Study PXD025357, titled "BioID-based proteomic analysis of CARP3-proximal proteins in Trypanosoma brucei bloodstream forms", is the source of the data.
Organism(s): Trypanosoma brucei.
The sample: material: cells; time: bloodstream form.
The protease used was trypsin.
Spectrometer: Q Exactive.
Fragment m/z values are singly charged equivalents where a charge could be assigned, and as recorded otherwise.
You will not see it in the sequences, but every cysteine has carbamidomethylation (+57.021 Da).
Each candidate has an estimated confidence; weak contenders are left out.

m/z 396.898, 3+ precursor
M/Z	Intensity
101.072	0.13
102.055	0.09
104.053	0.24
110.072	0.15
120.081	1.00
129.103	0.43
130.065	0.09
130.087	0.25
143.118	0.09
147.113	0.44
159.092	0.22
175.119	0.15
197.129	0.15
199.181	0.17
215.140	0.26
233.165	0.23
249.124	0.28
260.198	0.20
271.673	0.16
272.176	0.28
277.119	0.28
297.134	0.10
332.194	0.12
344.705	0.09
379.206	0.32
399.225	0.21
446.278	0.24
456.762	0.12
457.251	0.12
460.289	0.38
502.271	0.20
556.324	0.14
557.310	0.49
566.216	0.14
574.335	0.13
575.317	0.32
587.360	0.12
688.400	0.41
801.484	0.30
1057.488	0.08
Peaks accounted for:
101.072  Imm-Q
102.055  Imm-E
104.053  Imm-M
129.103  y(1)-H2O
130.087  y(1)-NH3
147.113  y(1)
159.092  Imm-W
260.198  y(2)
446.278  y(3)
456.762  y(7)-NH3^2
502.271  b(4)
556.324  y(4)-H2O
557.310  y(4)-NH3
574.335  y(4)
Sequence: MKELLQWIK [99%]
Modifications: none
Share of listed intensity explained: 36%
Taxon: Trypanosoma brucei